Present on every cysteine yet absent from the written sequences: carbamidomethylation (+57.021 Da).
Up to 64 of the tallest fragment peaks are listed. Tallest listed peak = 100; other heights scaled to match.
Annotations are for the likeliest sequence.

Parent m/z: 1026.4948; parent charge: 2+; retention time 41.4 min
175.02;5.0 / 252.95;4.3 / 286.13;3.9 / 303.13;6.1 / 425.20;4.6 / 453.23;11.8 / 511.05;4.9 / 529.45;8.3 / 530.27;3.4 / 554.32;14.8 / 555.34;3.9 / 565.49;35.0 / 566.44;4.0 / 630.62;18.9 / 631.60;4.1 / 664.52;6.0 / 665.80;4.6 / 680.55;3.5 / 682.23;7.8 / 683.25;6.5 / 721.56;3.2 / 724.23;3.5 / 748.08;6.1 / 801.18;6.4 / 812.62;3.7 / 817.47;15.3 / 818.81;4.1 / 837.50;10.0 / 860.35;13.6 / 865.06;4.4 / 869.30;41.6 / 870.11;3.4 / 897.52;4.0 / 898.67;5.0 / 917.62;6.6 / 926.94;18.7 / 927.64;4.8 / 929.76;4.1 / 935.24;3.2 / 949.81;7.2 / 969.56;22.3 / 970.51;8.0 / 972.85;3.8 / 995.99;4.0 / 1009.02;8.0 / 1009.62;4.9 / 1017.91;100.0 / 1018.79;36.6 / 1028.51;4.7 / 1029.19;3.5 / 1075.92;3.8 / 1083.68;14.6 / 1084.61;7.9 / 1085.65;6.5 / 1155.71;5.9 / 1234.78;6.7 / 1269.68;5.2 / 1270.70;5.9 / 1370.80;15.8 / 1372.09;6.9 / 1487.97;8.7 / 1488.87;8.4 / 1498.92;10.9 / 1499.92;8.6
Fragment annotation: 1017.91 [prec-H2O^2] | 869.30 [y15^2] | 565.49 [y4] | 969.56 [y8] | 1370.80 [y12] | 554.32 [b5] | 1083.68 [b10] | 860.35 [y15-H2O^2] | 453.23 [b4] | 1498.92 [y13] | 1487.97 [b14] | 1499.92 [y13 iso1] | 1488.87 [b14 iso1] | 970.51 [y8 iso1] | 303.13 [y2] | 664.52 [b6-H2O] | 1155.71 [y10] | 1269.68 [y11] | 898.67 [y7] | 425.20 [a4] | 566.44 [y4 iso1] | 897.52 [b8] | 555.34 [b5 iso1] | 680.55 [y5]
Call: SLDHTKTNADAAFDYVQR
Est. probability: 0.99
Mods: none
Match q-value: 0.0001
Order taken from the database: S1-D3, A9-D10, A12-F13, Y15-V16, Q17-R18

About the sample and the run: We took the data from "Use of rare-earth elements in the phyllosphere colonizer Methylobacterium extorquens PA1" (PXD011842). In terms of species, the sample is from Methylorubrum extorquens PA1. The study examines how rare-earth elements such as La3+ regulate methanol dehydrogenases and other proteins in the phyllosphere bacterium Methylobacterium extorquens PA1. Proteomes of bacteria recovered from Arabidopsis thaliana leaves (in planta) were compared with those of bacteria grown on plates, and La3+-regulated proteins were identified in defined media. Sample conditions: strain: PA1; material: bacterial cells. The enzyme used for digestion was trypsin. Fragmentation was carried out by HCD, with Orbitrap Fusion as the instrument. Low-resolution MS/MS; allow 0.5 m/z on fragment masses.